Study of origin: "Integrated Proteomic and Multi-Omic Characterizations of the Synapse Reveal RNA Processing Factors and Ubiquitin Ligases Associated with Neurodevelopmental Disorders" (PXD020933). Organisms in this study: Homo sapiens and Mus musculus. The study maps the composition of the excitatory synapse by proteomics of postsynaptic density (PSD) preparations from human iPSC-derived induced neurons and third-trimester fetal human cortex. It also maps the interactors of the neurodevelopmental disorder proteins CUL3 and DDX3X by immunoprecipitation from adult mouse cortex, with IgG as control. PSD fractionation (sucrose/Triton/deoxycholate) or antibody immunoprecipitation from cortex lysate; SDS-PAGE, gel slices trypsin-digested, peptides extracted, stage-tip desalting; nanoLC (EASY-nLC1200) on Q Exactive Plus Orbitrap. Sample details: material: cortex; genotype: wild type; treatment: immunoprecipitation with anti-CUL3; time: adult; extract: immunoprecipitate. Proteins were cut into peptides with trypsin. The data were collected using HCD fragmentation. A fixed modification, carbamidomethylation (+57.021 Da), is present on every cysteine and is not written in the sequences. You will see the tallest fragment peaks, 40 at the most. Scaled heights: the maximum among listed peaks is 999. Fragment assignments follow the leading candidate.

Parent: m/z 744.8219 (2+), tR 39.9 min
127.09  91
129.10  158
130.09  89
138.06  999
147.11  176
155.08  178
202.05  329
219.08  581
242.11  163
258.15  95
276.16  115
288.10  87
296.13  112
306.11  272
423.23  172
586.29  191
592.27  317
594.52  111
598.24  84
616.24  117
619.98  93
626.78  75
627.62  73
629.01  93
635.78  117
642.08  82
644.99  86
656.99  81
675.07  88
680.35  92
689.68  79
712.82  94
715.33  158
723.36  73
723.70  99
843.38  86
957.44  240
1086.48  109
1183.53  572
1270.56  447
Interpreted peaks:
m/z 147.11: y1
m/z 276.16: y2
m/z 423.23: y3
m/z 586.29: y4
m/z 715.33: y5
m/z 957.44: y7
m/z 1086.48: y8
m/z 1183.53: y9
m/z 592.27: y9++
m/z 1270.56: y10
m/z 635.78: y10++
m/z 219.08: b2
m/z 306.11: b3
m/z 129.10: y1-H2O
m/z 130.09: y1-NH3
m/z 258.15: y2-H2O
m/z 626.78: y10-H2O++
m/z 155.08: b2-CH4SO
m/z 242.11: b3-CH4SO
m/z 288.10: b3-H2O
m/z 712.82: prec-CH4SO++
Assignment: AM[Oxidation]SPENQEYFEK
Probability: 99%
PTMs: oxidation on M2 | Molecular formula: C64H93N15O24S | Theoretical neutral mass: 1487.6239 Da | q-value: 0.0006 | Precursor neutral mass: 1487.629 Da | Residues whose order the peaks leave open: A1-M2, N6-Q7